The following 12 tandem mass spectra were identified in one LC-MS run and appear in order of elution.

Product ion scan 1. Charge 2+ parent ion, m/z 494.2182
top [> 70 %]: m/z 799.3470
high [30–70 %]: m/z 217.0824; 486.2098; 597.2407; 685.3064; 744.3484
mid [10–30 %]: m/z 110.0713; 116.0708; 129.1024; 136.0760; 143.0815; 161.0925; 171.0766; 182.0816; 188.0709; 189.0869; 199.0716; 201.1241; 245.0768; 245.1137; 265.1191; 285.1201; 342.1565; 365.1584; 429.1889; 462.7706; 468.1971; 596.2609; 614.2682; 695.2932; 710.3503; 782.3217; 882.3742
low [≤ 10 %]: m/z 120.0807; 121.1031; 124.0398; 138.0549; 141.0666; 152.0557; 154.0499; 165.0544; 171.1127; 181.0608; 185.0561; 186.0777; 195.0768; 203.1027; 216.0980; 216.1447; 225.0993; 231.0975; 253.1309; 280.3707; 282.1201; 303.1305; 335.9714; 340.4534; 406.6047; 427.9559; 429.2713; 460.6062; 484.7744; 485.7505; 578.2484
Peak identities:
342.1565: y2 +HW
429.1889: y3 +S
486.2098: y4 +G
614.2682: y5 +Q
685.3064: y6 +A
799.3470: y7 +N
189.0869: b2 +ST
303.1305: b3 +N
468.1971: y4-H2O
596.2609: y5-H2O
597.2407: y5-NH3
782.3217: y7-NH3
171.0766: b2-H2O
285.1201: b3-H2O
161.0925: a2
216.0980: int. TN
225.0993: int. SH
282.1201: int. GSH
110.0713: H immonium
Candidates: {"STNAQGSHW": "secure"}
Modifications: none
Source protein: Thyroid hormone receptor alpha (THRA, P10827)
Neutral mass: 986.422 Da

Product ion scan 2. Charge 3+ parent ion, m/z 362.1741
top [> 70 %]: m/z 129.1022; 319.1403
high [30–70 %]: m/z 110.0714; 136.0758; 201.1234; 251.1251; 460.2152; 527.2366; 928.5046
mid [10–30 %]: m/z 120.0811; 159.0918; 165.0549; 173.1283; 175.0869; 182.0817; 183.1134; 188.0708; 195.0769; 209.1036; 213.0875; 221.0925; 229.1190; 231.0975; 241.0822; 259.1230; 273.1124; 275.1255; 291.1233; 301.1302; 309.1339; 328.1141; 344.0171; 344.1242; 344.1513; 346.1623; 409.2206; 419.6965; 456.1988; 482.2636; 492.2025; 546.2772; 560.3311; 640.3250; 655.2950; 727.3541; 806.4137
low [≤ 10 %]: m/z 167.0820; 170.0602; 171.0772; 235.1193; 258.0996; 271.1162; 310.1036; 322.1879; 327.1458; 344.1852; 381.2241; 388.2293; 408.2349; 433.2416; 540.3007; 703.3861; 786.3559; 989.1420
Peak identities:
182.0817: y1 +Y
319.1403: y2 +H
456.1988: y3 +H
527.2366: y4 +A
640.3250: y5 +I
727.3541: y6 +S
229.1190: b2 +VE
301.1302: y2-H2O
419.6965: y7-H2O++
201.1234: a2
322.1879: int. IAH
346.1623: int. AHH
409.2206: int. SIAH
110.0714: H immonium
136.0758: Y immonium
Candidates: {"VEESIAHHY": "secure"}
Modifications: none
Source protein: NADPH-dependent 3-demethoxyubiquinone 3-hydroxylase, mitochondrial (COQ7, Q99807)
Neutral mass: 1083.500 Da

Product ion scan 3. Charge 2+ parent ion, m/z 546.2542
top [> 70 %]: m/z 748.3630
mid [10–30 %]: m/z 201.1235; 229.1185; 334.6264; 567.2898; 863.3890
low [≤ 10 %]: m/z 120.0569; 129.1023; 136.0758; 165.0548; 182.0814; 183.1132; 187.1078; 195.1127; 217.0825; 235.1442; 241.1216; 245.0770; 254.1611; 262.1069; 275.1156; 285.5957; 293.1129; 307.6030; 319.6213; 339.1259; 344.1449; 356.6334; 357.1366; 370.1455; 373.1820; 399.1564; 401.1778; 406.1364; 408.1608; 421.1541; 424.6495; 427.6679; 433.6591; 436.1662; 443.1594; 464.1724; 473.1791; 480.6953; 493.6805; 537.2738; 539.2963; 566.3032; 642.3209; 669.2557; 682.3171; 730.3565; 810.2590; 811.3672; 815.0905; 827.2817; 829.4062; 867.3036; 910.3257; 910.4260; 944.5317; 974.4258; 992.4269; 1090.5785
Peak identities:
182.0814: y1 +Y
748.3630: y6
863.3890: y7 +D
992.4269: y8 +E
229.1185: b2 +VE
344.1449: b3 +D
910.4260: b8
293.1129: y2-H2O
730.3565: y6-H2O
974.4258: y8-H2O
201.1235: a2
217.0825: int. ED-CO
245.0770: int. ED
254.1611: int. PR
567.2898: int. PRSPE
136.0758: Y immonium
Candidates: {"VEDPRSPEY": "secure"}
Modifications: none
Source protein: Lysosomal alpha-mannosidase (MAN2B1, O00754)
Neutral mass: 1090.494 Da

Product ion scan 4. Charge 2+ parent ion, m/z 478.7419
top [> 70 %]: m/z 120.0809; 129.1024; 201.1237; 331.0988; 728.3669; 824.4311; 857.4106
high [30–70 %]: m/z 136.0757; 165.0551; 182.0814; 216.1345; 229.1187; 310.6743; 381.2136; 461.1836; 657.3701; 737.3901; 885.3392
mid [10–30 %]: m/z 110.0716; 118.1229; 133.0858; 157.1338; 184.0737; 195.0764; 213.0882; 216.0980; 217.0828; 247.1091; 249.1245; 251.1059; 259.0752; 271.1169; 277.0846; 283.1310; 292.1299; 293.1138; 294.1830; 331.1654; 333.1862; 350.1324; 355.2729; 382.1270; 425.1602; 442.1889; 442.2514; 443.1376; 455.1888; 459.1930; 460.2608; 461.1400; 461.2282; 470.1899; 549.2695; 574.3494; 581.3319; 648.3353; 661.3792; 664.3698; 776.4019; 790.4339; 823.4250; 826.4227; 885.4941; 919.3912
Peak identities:
294.1830: y2 +KF
381.2136: y3 +S
581.3319: y5 +TV
728.3669: y6 +M(ox)
857.4106: y7 +E
229.1187: b2 +VE
664.3698: y6-CH4SO
459.1930: b4-H2O
201.1237: a2
120.0809: F immonium
Candidates: {"VEM(ox)TVSKF": "secure"}
Modifications: oxidation on M3
Source protein: Queuine tRNA-ribosyltransferase accessory subunit 2 (QTRT2, Q9H974)
Neutral mass: 955.469 Da

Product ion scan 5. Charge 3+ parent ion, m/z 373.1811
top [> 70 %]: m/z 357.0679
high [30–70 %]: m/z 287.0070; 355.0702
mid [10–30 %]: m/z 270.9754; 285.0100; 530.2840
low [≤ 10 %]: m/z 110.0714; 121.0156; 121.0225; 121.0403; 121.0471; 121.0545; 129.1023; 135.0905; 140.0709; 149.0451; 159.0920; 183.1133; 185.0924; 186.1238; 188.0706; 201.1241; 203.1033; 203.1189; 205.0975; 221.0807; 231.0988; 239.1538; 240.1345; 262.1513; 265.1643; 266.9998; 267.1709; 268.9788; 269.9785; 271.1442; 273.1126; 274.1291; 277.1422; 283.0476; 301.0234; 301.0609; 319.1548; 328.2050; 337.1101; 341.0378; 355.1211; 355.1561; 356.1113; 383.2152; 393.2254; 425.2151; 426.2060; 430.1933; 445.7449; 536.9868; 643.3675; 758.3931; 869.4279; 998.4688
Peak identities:
393.2254: y3 +RAF
530.2840: y4 +H
643.3675: y5 +I
758.3931: y6 +D
231.0988: b2 +TE
869.4279: y7-H2O
998.4688: y8-H2O
203.1033: a2
110.0714: H immonium
Candidates: {"TEEDIHRAF": "probable"}
Modifications: none
Source protein: Serpin B9 (SERPINB9, P50453)
Neutral mass: 1116.521 Da

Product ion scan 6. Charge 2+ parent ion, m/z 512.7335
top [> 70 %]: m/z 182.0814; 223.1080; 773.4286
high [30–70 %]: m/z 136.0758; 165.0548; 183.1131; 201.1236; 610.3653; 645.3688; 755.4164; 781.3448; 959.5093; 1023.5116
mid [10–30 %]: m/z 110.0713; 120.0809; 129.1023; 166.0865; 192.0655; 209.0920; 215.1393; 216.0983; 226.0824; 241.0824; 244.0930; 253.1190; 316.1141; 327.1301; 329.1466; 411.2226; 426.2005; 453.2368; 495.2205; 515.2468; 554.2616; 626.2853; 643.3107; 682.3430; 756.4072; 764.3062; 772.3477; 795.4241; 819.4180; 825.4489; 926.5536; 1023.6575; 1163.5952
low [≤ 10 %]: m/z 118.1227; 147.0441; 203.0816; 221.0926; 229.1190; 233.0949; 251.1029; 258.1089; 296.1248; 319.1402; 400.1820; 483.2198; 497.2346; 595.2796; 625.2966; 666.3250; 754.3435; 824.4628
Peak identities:
182.0814: y1 +Y
253.1190: y2 +A
244.0930: b2 +NE
515.2468: b5 +TVA
643.3107: b6 +Q
772.3477: b7 +E
226.0824: b2-H2O
327.1301: b3-H2O
426.2005: b4-H2O
497.2346: b5-H2O
625.2966: b6-H2O
626.2853: b6-NH3
754.3435: b7-H2O
216.0983: a2
329.1466: int. AQE
400.1820: int. AQEA
136.0758: Y immonium
Candidates: {"NETVAQEAY": "secure"}
Modifications: none
Source protein: Rho GTPase-activating protein 32 (ARHGAP32, A7KAX9)
Neutral mass: 1023.452 Da

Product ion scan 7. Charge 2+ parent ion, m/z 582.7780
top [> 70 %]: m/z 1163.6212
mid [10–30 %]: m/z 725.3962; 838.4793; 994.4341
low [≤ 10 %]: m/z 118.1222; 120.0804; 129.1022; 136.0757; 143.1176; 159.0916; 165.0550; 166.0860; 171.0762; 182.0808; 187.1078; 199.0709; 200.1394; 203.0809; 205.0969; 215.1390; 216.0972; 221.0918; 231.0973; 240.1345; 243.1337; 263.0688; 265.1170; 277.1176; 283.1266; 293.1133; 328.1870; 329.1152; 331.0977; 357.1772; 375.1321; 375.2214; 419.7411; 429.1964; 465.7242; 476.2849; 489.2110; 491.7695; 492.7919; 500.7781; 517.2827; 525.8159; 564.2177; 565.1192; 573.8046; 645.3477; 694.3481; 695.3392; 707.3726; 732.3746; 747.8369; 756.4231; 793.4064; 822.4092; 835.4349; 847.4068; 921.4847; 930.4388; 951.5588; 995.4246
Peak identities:
205.0969: y1 +W
517.2827: y4 +GRV
645.3477: y5 +Q
732.3746: y6 +S
847.4068: y7 +D
994.4341: y8 +M(ox)
930.4388: y8-CH4SO
489.2110: y8-NH3++
143.1176: a2
159.0916: W immonium
Candidates: {"AVM(ox)DSQGRVW": "probable"}
Modifications: oxidation on M3
Source protein: Epidermal growth factor receptor kinase substrate 8-like protein 1 (EPS8L1, Q8TE68)
Neutral mass: 1163.541 Da
Looks chimeric with: DVILGTRKTY (2+, m/z 583.33): y1 182.0808, y2 283.1266, b3 328.1870, y6 725.3962, y7 838.4793, y8 951.5588

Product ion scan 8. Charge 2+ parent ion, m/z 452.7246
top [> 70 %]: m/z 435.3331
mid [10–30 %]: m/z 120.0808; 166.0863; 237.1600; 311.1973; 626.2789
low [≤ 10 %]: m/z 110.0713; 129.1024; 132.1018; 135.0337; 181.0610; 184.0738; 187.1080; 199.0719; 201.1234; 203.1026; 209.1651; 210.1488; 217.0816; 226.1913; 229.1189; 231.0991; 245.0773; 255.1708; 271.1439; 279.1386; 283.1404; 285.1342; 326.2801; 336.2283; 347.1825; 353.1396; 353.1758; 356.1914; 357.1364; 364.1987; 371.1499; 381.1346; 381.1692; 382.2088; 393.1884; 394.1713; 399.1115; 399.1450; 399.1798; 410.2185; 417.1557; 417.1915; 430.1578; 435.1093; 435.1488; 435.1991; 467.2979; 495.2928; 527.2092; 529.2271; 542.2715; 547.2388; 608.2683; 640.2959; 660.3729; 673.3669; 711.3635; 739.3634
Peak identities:
132.1018: y1 +L
660.3729: y6
245.0773: b2 +DE
430.1578: b4 +NA
527.2092: b5 +P
626.2789: b6 +V
608.2683: b6-H2O
217.0816: a2
120.0808: F immonium
Candidates: {"DENAPVFL": "probable"}
Modifications: none
Source protein: 1-phosphatidylinositol 4,5-bisphosphate phosphodiesterase beta-4 (PLCB4, Q15147)
Neutral mass: 903.435 Da

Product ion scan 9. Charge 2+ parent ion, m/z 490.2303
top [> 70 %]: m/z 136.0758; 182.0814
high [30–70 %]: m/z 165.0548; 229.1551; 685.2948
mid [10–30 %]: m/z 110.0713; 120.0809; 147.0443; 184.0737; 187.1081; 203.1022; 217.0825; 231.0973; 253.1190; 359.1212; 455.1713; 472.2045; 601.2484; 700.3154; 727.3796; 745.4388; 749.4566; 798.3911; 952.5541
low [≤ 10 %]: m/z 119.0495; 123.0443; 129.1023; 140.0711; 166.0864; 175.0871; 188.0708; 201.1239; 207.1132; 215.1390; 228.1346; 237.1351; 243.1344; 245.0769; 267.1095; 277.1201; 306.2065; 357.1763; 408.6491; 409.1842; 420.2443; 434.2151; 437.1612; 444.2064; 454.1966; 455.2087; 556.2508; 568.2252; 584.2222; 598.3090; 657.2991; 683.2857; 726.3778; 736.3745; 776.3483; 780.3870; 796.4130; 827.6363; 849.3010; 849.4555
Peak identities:
182.0814: y1 +Y
267.1095: b2 +HE
409.1842: b4 +AA
556.2508: b5 +F
685.2948: b6 +E
657.2991: a6
110.0713: H immonium
120.0809: F immonium
136.0758: Y immonium
Candidates: {"HEAAFELY": "secure"}
Modifications: none
Source protein: Neuron navigator 1 (NAV1, Q8NEY1)
Neutral mass: 978.446 Da

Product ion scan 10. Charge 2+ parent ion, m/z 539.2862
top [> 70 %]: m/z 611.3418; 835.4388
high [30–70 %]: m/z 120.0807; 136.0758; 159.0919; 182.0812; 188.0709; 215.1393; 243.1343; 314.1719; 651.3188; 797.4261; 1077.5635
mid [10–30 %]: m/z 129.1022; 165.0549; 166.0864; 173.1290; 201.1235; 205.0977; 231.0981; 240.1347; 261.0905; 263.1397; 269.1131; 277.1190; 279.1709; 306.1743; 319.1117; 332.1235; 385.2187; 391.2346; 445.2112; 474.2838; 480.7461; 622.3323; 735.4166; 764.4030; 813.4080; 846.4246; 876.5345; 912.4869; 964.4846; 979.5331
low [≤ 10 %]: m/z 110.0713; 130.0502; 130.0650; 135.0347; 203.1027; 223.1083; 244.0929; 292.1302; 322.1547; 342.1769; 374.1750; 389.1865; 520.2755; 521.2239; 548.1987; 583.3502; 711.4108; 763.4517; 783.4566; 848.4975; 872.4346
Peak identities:
166.0864: y1 +F
263.1397: y2 +P
391.2346: y3 +K
520.2755: y4 +E
651.3188: y5 +M
764.4030: y6 +L
835.4388: y7 +A
964.4846: y8 +E
243.1343: b2 +IE
314.1719: b3 +A
912.4869: b8
797.4261: b7-H2O
215.1393: a2
1077.5635: parent
374.1750: int. LME
389.1865: int. MEK
445.2112: int. EALM
120.0807: F immonium
Candidates: {"IEALMEKPF": "secure"}
Modifications: none
Source protein: Vacuolar protein sorting-associated protein 33A (VPS33A, Q96AX1)
Neutral mass: 1076.558 Da

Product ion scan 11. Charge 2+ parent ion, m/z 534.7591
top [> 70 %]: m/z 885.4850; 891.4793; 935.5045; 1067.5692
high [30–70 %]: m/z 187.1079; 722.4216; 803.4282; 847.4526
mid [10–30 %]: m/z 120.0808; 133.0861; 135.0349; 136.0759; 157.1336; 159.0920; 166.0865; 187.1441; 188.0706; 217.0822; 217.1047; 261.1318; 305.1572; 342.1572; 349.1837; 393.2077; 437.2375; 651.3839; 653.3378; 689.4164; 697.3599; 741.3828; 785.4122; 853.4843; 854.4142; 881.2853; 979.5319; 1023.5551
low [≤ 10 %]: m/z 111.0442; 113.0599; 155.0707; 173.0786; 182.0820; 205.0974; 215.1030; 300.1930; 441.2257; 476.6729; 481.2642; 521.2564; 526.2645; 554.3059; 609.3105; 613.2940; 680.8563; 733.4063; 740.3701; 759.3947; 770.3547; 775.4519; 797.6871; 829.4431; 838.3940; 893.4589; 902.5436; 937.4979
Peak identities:
205.0974: y1 +W
342.1572: y2 +H
441.2257: y3 +V
554.3059: y4 +I
740.3701: y6 +AD
854.4142: y7 +N
215.1030: b2 +DV
187.1079: a2
159.0920: W immonium
Candidates: {"DVNADIVHW": "probable"}
Modifications: none
Source protein: Ubiquitin-like modifier-activating enzyme 6 (UBA6, A0AVT1)
Neutral mass: 1067.504 Da

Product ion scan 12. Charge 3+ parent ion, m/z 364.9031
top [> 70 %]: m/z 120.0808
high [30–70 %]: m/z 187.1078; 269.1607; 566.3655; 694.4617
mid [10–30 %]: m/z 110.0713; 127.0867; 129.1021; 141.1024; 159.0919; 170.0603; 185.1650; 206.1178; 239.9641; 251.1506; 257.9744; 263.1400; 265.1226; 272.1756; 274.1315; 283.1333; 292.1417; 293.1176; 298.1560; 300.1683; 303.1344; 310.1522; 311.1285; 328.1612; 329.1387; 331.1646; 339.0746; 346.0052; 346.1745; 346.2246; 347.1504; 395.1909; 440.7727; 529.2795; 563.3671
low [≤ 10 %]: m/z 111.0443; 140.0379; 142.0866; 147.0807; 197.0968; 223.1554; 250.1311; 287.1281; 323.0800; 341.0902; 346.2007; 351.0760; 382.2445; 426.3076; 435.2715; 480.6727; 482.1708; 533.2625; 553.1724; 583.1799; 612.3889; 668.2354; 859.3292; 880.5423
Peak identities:
269.1607: y2 +HL
382.2445: y3 +I
566.3655: y5 +AL
694.4617: y6 +K
880.5423: y7 +W
440.7727: y7++
251.1506: y2-H2O
185.1650: a2
426.3076: int. KALI
435.2715: int. ALIH
110.0713: H immonium
159.0919: W immonium
Candidates: {"VIWKALIHL": "secure"}
Modifications: none
Source protein: Integrin beta-2 (ITGB2, P05107)
Neutral mass: 1091.687 Da

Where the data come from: Sample: Homo sapiens. Recorded for this sample: material: primary tumor tissue (large intestine); clinical group: colorectal adenocarcinoma; extract: HLA class I peptides (W6/32 immunoprecipitation). Enzyme field: none; sample not digested. Mass spectrometer used: Orbitrap Ascend.